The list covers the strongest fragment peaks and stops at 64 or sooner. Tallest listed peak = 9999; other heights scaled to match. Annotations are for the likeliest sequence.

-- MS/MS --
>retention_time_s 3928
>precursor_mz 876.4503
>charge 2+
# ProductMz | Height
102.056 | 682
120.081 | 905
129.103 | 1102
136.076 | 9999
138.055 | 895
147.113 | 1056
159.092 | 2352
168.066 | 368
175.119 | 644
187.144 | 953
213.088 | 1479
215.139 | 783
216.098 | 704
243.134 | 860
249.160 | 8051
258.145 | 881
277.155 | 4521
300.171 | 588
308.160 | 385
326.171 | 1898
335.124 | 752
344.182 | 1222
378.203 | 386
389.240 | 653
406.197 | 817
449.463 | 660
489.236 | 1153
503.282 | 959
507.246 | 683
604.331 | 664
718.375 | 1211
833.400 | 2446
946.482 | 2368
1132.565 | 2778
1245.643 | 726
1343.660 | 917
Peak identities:
147.113: y1 +K
389.240: y3 +LE
503.282: y4 +N
604.331: y5 +T
718.375: y6 +N
833.400: y7 +D
946.482: y8 +L
1132.565: y9 +W
1245.643: y10 +L
277.155: b2 +YL
406.197: b3 +E
507.246: b4 +T
129.103: y1-18
258.145: y2-18
489.236: b4-18
249.160: a2
378.203: a3
187.144: internal TL-28
215.139: internal TL
216.098: internal NT
243.134: internal LE
300.171: internal LW
326.171: internal LET-18
344.182: internal LET
102.056: imm. E
136.076: imm. Y
159.092: imm. W
Possible peptides:
1. YLETLWLDNTNLEK	very high
Theoretical neutral mass: 1750.8778 Da | Error: +4.7 ppm | Explained intensity: 88% | Backbone bonds with an ion: 11 of 13 | Protein match: Chondroadherin (CHAD, A0A9L0TS53) | Protein's organism: Equus caballus | Precursor neutral mass: 1750.886 Da

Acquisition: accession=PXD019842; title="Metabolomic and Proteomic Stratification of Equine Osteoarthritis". The sample was prepared from Equus caballus. Conditions of this sample: material: synovial fluid; extract: ProteoMiner depleted. The sample was digested using trypsin. For these measurements the instrument was Q Exactive.